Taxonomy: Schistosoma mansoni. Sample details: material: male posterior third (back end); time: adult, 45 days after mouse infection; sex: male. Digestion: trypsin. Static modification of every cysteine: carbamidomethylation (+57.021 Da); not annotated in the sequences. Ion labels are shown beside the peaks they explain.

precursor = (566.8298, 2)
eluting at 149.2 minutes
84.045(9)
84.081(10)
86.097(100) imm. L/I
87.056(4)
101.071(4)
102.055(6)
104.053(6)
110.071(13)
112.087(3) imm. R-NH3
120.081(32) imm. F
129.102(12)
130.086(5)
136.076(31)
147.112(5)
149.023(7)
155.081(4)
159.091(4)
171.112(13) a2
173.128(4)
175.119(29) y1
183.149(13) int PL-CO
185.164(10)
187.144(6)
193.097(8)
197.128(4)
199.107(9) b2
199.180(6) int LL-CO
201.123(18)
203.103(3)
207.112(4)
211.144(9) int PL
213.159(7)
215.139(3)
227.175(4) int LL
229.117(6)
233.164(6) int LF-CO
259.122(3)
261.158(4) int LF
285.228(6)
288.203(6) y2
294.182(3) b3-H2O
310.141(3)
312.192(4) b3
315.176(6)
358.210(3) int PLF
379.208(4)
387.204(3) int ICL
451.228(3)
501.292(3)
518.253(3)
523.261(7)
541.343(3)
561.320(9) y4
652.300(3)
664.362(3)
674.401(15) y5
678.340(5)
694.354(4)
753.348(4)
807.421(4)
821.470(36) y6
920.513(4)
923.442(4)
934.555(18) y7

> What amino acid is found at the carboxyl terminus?
Arginine, i.e. R.

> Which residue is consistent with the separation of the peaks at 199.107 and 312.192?
A residue mass of 113.084, that of leucine or isoleucine (L/I), matches the observed gap of 113.085.

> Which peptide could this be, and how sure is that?
1. TPLFICLLR: 99%
Likely also present: LGPPDAILGITEAYNR/3 at m/z 567.30, with 523.261 y4, 652.300 y5, 664.362 b7, 753.348 y6